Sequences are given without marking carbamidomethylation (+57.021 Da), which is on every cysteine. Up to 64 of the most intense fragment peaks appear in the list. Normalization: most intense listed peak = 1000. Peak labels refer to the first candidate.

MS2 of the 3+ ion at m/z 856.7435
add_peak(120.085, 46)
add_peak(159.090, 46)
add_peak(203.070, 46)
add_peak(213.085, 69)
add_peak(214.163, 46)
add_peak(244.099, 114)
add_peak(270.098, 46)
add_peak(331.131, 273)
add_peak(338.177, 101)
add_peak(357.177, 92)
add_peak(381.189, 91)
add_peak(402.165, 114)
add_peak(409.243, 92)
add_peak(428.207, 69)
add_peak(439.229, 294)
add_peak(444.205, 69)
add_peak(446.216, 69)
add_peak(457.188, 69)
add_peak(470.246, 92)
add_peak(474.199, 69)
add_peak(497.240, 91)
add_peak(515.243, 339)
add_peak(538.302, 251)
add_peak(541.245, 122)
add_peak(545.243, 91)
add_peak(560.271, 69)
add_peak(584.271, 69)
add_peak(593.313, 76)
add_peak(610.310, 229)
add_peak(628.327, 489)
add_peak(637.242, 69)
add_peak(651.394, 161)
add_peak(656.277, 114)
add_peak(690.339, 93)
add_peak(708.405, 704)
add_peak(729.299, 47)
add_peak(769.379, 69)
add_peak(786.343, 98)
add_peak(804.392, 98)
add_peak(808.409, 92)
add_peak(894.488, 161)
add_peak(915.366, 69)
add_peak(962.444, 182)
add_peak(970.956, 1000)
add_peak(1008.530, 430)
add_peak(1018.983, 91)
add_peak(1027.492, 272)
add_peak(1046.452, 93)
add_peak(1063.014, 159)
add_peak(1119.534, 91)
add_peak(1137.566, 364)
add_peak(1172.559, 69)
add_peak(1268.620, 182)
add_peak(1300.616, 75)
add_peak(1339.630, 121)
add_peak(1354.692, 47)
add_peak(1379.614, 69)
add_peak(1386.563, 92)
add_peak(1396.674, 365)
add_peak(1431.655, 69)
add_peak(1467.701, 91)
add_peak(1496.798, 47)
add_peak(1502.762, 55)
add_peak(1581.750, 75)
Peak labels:
| m/z | ion |
|---|---|
| 338.177 | y2 |
| 439.229 | y3 |
| 538.302 | y4 |
| 651.394 | y5 |
| 708.405 | y6 |
| 894.488 | y7 |
| 1008.530 | y8 |
| 1137.566 | y9 |
| 1268.620 | y10 |
| 1339.630 | y11 |
| 1396.674 | y12 |
| 1467.701 | y13 |
| 1581.750 | y14 |
| 970.956 | y17++ |
| 1027.492 | y18++ |
| 1063.014 | y19++ |
| 1119.534 | y20++ |
| 331.131 | b3 |
| 444.205 | b4 |
| 515.243 | b5 |
| 628.327 | b6 |
| 1172.559 | b11 |
| 1300.616 | b13 |
| 1431.655 | b14 |
| 1379.614 | y12-NH3 |
| 962.444 | y17-NH3++ |
| 1018.983 | y18-NH3++ |
| 497.240 | b5-H2O |
| 610.310 | b6-H2O |
| 213.085 | int. PD |
| 357.177 | int. DQI |
| 474.199 | int. PDFN |
| 159.090 | Imm-W |
Match: SDQIALPDFNAGAMENWGLVTYR (0.99)
Modified residues: none | Formula: C114H170N30O36S | Calculated monoisotopic mass: 2567.2115 Da | Precursor error: -1.1 ppm | Cleavages seen: 17 of 22 | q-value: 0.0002 | Order not shown by the fragments: S1-Q3, P7-F9, Y22-R23

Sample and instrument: Organism(s): Mus musculus. Experimental condition: time: adult. Proteins were proteolysed with trypsin. Note that the instrument was TripleTOF 5600.